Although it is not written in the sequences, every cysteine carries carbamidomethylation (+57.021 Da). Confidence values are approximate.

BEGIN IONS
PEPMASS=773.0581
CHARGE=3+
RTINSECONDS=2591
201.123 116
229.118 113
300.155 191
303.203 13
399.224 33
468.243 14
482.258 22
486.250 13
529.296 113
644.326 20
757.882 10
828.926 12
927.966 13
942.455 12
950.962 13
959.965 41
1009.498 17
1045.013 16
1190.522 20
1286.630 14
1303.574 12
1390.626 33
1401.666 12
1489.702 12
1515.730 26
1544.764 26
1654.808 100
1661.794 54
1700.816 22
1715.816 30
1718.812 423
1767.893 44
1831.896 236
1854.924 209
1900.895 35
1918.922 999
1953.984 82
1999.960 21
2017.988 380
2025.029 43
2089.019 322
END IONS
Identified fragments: 303.203 y(3) +VGK, 529.296 y(5) +PE, 644.326 y(6) +D, 1286.630 y(11), 1401.666 y(12) +D, 757.882 y(13)^2 +L, 1661.794 y(14) +M[Oxidation], 1718.812 y(15) +G, 1831.896 y(16) +L, 1918.922 y(17) +S, 959.965 y(17)^2, 2017.988 y(18) +V, 1009.498 y(18)^2, 2089.019 y(19) +A, 1045.013 y(19)^2, 229.118 b(2) +DL, 300.155 b(3) +A, 399.224 b(4) +V, 486.250 b(5) +S, 1654.808 y(15)-64, 1700.816 y(15)-18, 1767.893 y(16)-64, 1854.924 y(17)-64, 1900.895 y(17)-18, 927.966 y(17)-64^2, 950.962 y(17)-18^2, 1953.984 y(18)-64, 1999.960 y(18)-18, 2025.029 y(19)-64, 468.243 b(5)-18, 201.123 a(2)
Proposed peptide: DLAVSLGM[Oxidation]LDEEQKKDPEVGK
Certainty: 0.99
Mods: oxidation on M8
Formula: C98H165N25O37S
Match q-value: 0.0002
Order taken from the database: D1-L2, E11-K15, P17-E18, V19-K21

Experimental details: Sample species: Drosophila melanogaster. The sample: strain: S2 cells; material: nuclear extract; extract: immunoprecipitation eluate. Digestion was done with trypsin. The peptides were measured on Orbitrap Fusion Lumos.